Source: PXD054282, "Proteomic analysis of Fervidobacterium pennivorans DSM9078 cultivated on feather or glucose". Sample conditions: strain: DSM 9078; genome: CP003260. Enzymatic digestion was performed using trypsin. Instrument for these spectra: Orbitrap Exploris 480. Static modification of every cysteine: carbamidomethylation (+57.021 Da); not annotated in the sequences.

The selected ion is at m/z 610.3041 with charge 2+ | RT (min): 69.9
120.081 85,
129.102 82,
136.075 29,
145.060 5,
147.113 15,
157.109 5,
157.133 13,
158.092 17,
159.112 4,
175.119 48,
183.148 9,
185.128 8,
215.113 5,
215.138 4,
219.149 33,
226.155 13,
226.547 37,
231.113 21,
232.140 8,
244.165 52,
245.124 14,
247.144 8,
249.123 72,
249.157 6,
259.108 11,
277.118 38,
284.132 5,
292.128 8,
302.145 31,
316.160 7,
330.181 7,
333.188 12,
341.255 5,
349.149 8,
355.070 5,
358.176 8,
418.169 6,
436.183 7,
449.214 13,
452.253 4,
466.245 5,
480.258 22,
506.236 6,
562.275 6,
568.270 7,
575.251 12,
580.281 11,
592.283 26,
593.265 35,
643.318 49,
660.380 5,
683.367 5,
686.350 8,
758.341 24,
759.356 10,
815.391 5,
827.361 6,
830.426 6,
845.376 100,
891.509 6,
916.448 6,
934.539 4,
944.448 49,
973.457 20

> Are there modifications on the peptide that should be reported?
No, none to report.

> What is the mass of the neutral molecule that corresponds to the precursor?
Computed: 1218.594 Da. Method: (m/z − 1.00728) × 2.

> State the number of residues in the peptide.
The peptide has 11 residues.

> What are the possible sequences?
{"VFGTESFSFAK": "99%"}

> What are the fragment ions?
120.081 = imm F, 129.102 = y1-H2O, 147.113 = y1, 219.149 = a2, 247.144 = b2, 452.253 = y4, 686.350 = y6, 815.391 = y7, 916.448 = y8, 973.457 = y9

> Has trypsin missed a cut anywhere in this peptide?
Missed sites: 0.

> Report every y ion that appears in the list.
y1, y4, y6, y7, y8 and y9.

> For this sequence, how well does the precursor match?
The error is +1.3 ppm, given a calculated m/z of 610.3033.